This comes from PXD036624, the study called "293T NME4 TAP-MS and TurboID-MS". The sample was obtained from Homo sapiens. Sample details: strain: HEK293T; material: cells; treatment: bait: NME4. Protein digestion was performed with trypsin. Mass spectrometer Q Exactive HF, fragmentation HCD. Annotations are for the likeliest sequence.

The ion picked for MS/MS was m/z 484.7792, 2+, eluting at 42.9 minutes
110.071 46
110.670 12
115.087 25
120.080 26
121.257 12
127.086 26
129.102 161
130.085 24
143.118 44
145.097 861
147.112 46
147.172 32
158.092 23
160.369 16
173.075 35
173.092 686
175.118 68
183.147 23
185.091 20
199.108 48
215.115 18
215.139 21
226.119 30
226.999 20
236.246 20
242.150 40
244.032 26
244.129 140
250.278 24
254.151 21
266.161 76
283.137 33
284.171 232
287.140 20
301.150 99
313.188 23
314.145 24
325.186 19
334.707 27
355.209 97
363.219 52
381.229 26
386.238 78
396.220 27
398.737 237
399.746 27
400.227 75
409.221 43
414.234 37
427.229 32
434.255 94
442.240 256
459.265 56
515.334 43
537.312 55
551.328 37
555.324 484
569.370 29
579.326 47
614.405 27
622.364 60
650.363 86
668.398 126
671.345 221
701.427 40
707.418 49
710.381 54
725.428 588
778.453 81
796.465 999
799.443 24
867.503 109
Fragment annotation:
m/z 147.112: y1
m/z 284.171: y2
m/z 355.209: y3
m/z 442.240: y4
m/z 555.324: y5
m/z 334.707: y6²⁺
m/z 725.428: y7
m/z 363.219: y7²⁺
m/z 796.465: y8
m/z 398.737: y8²⁺
m/z 867.503: y9
m/z 434.255: y9²⁺
m/z 173.092: b2
m/z 244.129: b3
m/z 301.150: b4
m/z 414.234: b5
m/z 129.102: y1-H2O
m/z 130.085: y1-NH3
m/z 266.161: y2-H2O
m/z 537.312: y5-H2O
m/z 707.418: y7-H2O
m/z 778.453: y8-H2O
m/z 226.119: b3-H2O
m/z 283.137: b4-H2O
m/z 396.220: b5-H2O
m/z 145.097: a2
m/z 386.238: a5
m/z 242.150: internal AGI
m/z 313.188: internal AAGI
m/z 409.221: internal LSAH
m/z 110.071: imm(H)
Top candidate: TAAGILSAHK (confidence 0.99)
Mods: none | Chemical formula: C42H73N13O13 | Explained intensity: 78% | Bond coverage: 9 of 9 | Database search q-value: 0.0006 | Protein match: Pyrroline-5-carboxylate reductase 2 (PYCR2, Q96C36) | Location: 20-29 | Protein's organism: Homo sapiens | Precursor neutral mass: 967.544 Da | Specificity: one end was not made by the enzyme | Residues the ladder does not order: none